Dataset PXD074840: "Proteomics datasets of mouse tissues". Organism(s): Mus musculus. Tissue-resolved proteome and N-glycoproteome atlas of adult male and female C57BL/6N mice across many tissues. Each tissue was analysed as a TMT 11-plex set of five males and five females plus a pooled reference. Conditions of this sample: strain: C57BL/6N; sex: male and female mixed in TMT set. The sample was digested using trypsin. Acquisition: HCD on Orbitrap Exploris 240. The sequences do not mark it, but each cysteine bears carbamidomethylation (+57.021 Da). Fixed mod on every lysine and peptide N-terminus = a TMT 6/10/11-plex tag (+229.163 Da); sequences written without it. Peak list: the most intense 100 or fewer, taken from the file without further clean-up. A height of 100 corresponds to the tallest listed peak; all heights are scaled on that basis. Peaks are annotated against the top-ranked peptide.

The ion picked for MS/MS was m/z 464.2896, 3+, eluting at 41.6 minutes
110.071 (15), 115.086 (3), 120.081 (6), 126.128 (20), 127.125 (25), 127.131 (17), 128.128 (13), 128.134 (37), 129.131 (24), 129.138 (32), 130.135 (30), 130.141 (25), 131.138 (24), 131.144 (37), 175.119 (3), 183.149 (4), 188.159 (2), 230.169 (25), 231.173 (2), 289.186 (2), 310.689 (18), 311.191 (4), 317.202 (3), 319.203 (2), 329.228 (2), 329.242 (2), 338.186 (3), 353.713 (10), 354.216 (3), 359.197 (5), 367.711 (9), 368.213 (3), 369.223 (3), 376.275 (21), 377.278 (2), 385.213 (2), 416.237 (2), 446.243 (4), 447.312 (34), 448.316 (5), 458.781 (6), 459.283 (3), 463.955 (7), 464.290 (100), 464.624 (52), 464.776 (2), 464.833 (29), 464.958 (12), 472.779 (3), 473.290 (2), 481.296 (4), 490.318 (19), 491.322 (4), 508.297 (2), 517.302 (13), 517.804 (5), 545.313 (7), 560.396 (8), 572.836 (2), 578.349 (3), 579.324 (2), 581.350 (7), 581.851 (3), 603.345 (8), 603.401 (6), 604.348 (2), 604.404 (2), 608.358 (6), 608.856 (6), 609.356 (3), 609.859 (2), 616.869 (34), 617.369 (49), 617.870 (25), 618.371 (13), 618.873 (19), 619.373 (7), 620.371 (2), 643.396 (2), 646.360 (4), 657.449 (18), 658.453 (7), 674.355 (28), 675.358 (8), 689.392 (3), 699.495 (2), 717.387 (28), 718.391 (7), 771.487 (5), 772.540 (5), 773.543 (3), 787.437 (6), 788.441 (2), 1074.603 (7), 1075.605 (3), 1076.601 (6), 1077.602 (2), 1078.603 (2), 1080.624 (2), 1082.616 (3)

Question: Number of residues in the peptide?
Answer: The peptide has 8 residues.

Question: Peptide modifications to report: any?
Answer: No, none to report.

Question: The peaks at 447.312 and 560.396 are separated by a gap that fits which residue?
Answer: Delta = 113.084; match: leucine or isoleucine (L/I) (residue mass 113.084).

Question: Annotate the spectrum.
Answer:
- F immonium, 120.08
- reporter, 126.13
- reporter, 127.13
- reporter, 127.13
- reporter, 128.13
- reporter, 128.13
- reporter, 129.13
- reporter, 129.14
- reporter, 130.14
- reporter, 130.14
- reporter, 131.14
- reporter, 131.14
- cleaved tag, 230.17
- cleaved tag iso1, 231.17
- b3 2+, 310.69
- b3 2+ iso1, 311.19
- b1, 317.20
- y4 2+, 329.23
- b4-NH3 2+, 359.20
- b4 2+, 367.71
- b4 2+ iso1, 368.21
- y1, 376.28
- y1 iso1, 377.28
- b5 2+, 416.24
- y2, 447.31
- y2 iso1, 448.32
- prec 3+, 464.29
- prec 3+ iso1, 464.62
- prec 3+ iso2, 464.96
- b6 2+, 472.78
- b7 2+, 508.30
- y3, 560.40
- b3-NH3, 603.35
- b3-NH3 iso1, 604.35
- y4, 657.45
- y4 iso1, 658.45
- b4-NH3, 717.39
- b4-NH3 iso1, 718.39
- y5, 771.49

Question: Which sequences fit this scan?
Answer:
1. SFRNPLAK, 99%

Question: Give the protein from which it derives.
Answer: Alpha-enolase (Eno1, P17182), residues 427 to 434.